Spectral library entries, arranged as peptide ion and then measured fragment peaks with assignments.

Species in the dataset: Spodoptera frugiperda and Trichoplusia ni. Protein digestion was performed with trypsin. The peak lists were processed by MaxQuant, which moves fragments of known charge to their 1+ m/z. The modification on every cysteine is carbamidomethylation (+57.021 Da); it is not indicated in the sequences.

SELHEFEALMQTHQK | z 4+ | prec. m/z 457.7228
	120.081   32 [immonium F]
	126.055   18
	154.050   17
	157.134   12
	171.077   19
	185.165   11
	189.087   51 [a2]
	213.160   17
	217.083   20 [b2]
	217.136   13
	246.091   13
	251.149   25 [internal-LH]
	258.145   12 [y2-NH3]
	266.125   11 [internal-HQ]
	267.109   10 [internal-HE]
	275.172   12 [y2]
	327.204   46
	345.162   12
	380.194   14 [internal-ELH]
	412.232   19 [y3]
	443.235   11 [y7²⁺]
	513.279   36 [y4]
	596.267   17 [b5]
	614.262   12
	623.324   20 [y5-H2O]
	624.315   35 [y5-NH3]
	641.338   36 [y5]
	656.303   21
	715.340   16 [a6]
	727.343   44
	743.340   10 [b6]
	755.359   12 [y6-NH3]
	767.351   13
	772.377   100 [y6]
	838.370   10
	840.425   10
	856.389   9
	872.379   22 [b7]
	885.459   11 [y7]
	943.421   17 [b8]
P(correct): 99%

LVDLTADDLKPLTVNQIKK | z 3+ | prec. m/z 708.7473
	129.103   18 [y1-H2O]
	147.113   3 [y1]
	183.149   3
	185.165   47 [a2]
	201.124   4 [internal-TV]
	213.160   16 [b2]
	229.118   5 [internal-DL]
	242.187   4 [internal-LK]
	275.209   9 [y2]
	286.140   15
	302.100   4 [internal-ADD]
	312.156   4 [internal-DLT-H2O]
	328.188   27 [b3]
	330.168   4 [internal-DLT]
	383.195   4
	399.224   8
	403.146   7 [internal-TADD]
	498.220   3
	516.233   6
	520.822   5
	630.394   3 [y5]
	631.260   7
	653.362   4 [internal-PLTVNQ]
	766.457   4
	830.509   8 [y7]
	843.406   9 [b8]
	894.543   3
	907.400   24
	1006.086   5 [y18²⁺]
	1023.628   3 [y9-NH3]
	1040.647   92 [y9]
	1168.745   18 [y10]
	1396.842   4
	1582.928   11 [y14]
	1683.968   32 [y15]
	1797.053   14 [y16]
	1799.075   6
	1895.061   11 [y17-NH3]
	1912.079   100 [y17]
	2012.141   15
P(correct): 99%

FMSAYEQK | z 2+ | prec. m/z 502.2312
	120.081   34 [immonium F]
	129.103   11 [y1-H2O]
	130.087   6 [y1-NH3]
	136.076   6 [immonium Y]
	147.113   14 [y1]
	167.056   6
	199.108   8
	203.118   73
	227.103   8
	248.161   14
	251.122   65 [a2]
	257.161   7 [y2-H2O]
	258.144   11 [y2-NH3]
	275.172   14 [y2]
	279.119   10 [b2]
	293.113   6 [internal-YE]
	298.140   10
	299.062   22
	322.140   6 [internal-SAY]
	349.208   10
	381.178   7
	386.204   9 [y3-H2O]
	399.189   11
	404.214   7 [y3]
	415.038   10
	420.247   6
	451.183   7 [internal-SAYE]
	452.215   16
	470.225   30
	567.279   15 [y4]
	583.309   21
	604.366   7
	638.315   11 [y5]
	654.348   11
	705.417   13
	725.347   100 [y6]
	776.452   10
	856.389   23 [y7]
	873.506   20
	984.540   15
P(correct): 99%

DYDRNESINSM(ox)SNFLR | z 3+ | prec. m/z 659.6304
	129.102   4
	136.076   7 [immonium Y]
	175.119   26 [y1]
	178.212   12
	251.104   33 [a2]
	261.157   10
	279.098   4 [b2]
	288.204   10 [y2]
	394.712   4
	423.162   4
	431.670   4 [b7-H2O²⁺]
	435.272   10 [y3]
	549.317   14 [y4]
	587.317   5
	617.365   10
	618.334   11 [y5-H2O]
	631.356   4
	636.349   82 [y5]
	664.269   6 [b5]
	719.386   12 [y6-CH4SO]
	765.320   5 [a6]
	783.380   14 [y6]
	793.310   32 [b6]
	806.418   43 [y7-CH4SO]
	850.400   6
	852.369   11
	862.330   50 [b7-H2O]
	870.421   35 [y7]
	880.344   100 [b7]
	902.447   5
	903.437   13
	920.461   57 [y8-CH4SO]
	958.431   5
	965.437   36 [a8]
	967.435   15 [y8-NH3]
	984.459   29 [y8]
	993.430   49 [b8]
	995.429   4
	1107.473   32 [b9]
	1317.666   69
P(correct): 99%

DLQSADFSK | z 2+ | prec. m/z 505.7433
	120.081   2 [immonium F]
	129.103   3 [y1-H2O]
	141.103   2
	147.113   5 [y1]
	167.056   2
	183.113   6
	201.124   100 [a2]
	216.099   2 [internal-QS]
	216.135   3 [y2-H2O]
	228.134   2
	229.119   17 [b2]
	234.145   15 [y2]
	235.108   2 [internal-FS]
	246.145   3
	274.104   6 [internal-SAD]
	299.062   6
	301.059   7
	357.179   4 [b3]
	361.026   2
	381.214   20 [y3]
	384.151   3
	385.135   8
	393.176   2
	402.163   2 [internal-QSAD]
	417.035   4
	418.995   2
	421.173   2 [internal-SADF]
	496.240   14 [y4]
	508.203   2
	531.220   2
	567.279   16 [y5]
	619.239   2
	636.295   4 [y6-H2O]
	654.310   70 [y6]
	746.346   2
	747.331   4
	764.357   36 [y7-H2O]
	765.343   50 [y7-NH3]
	782.367   36 [y7]
	905.438   5
P(correct): 99%